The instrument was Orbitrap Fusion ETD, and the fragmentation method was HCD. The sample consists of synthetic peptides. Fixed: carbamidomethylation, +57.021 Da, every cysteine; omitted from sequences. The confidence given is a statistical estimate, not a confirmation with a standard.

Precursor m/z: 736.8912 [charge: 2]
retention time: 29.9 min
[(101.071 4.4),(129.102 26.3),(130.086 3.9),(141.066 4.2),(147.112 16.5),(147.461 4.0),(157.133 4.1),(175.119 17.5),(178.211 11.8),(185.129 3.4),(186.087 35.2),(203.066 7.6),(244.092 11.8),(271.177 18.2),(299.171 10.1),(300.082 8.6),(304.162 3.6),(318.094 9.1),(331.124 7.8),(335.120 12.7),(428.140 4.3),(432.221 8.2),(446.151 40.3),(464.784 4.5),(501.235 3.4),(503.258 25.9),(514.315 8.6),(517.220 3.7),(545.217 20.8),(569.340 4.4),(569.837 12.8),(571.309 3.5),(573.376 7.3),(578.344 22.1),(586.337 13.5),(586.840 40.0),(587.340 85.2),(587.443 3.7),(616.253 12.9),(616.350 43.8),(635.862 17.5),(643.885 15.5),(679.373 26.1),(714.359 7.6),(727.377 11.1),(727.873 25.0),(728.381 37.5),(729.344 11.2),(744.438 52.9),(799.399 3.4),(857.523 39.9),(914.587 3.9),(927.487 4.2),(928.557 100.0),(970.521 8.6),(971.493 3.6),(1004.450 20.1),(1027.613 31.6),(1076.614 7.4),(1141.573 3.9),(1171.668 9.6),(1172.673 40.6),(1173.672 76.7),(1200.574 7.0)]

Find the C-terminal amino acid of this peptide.
Arginine, symbol R.

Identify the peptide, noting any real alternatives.
SDQDVALKLAQER (0.99)

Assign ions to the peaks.
Imm-Q 101.071
int. AL-CO 157.133
y1 175.119
int. AL 185.129
b2 203.066
int. DQ 244.092
y2 304.162
b3 331.124
b4-H2O 428.140
y3 432.221
b4 446.151
y8 2+ 464.784
y4 503.258
y9 2+ 514.315
a5 517.220
b5 545.217
b6 616.253
y5 616.350
y11 2+ 635.862
precursor-H2O 2+ 727.873
precursor-NH3 2+ 728.381
b7 729.344
y6 744.438
y7 857.523
y8 928.557
b9 970.521
y9 1027.613

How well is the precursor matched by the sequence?
m/z calculated: 736.8888. Resulting error: +3.2 ppm.

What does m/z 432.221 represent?
The signal at m/z 432.221 is annotated y3: the last 3 residues (QER), charge 1+.

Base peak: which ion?
It is y8 at m/z 928.557: the last 8 residues (ALKLAQER), charge 1+.